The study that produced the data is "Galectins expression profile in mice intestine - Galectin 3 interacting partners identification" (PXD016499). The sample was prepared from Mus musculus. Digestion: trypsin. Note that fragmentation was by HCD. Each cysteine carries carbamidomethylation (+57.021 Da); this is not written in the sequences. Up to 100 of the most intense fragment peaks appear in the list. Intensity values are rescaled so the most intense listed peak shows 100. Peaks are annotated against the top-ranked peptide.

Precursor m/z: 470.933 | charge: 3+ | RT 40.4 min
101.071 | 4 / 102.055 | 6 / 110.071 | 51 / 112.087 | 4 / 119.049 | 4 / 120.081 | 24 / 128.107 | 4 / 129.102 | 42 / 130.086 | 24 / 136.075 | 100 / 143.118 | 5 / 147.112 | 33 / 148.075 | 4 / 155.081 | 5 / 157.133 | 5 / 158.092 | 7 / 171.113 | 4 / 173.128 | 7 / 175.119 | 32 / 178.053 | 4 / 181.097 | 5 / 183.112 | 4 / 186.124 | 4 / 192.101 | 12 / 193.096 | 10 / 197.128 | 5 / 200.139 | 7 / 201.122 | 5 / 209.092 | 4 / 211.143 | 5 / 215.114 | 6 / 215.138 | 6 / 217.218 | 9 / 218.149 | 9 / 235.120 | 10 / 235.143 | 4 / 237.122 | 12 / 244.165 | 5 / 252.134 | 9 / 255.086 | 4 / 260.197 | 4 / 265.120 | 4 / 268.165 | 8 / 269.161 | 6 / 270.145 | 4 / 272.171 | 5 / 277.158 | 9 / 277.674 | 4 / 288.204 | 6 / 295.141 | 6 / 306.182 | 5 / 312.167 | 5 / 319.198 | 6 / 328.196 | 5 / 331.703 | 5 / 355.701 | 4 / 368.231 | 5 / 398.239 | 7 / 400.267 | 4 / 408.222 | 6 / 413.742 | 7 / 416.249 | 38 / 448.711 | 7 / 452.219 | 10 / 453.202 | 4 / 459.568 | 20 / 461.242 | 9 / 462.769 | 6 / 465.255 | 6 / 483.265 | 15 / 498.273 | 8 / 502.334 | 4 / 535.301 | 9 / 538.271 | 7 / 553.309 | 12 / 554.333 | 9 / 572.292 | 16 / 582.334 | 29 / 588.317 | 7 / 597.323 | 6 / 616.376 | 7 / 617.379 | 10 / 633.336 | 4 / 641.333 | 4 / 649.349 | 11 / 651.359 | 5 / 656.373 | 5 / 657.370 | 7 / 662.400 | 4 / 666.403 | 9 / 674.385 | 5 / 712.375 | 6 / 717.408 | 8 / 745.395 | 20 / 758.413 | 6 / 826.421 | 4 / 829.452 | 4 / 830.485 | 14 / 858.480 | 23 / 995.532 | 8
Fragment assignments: 147.112 [y1], 218.149 [y2], 319.198 [y3], 416.249 [y4], 553.309 [y5], 277.158 [y5^2], 829.452 [y7], 483.265 [b4], 582.334 [b5], 745.395 [b6], 858.480 [b7], 995.532 [b8], 498.273 [b8^2], 597.323 [b10^2], 129.102 [y1-H2O], 130.086 [y1-NH3], 200.139 [y2-H2O], 201.122 [y2-NH3], 398.239 [y4-H2O], 535.301 [y5-H2O], 588.317 [b10-H2O^2], 128.107 [a1], 830.485 [a7], 465.255 [p-NH3^3], 235.120 [int HP], 252.134 [int PTA-H2O], 270.145 [int PTA], 110.071 [imm. H], 112.087 [imm. R-NH3], 136.075 [imm. Y]
Likeliest peptide: [Acetyl]-IRGNVYIHPTAK (confidence 0.60); other (confidence 0.40)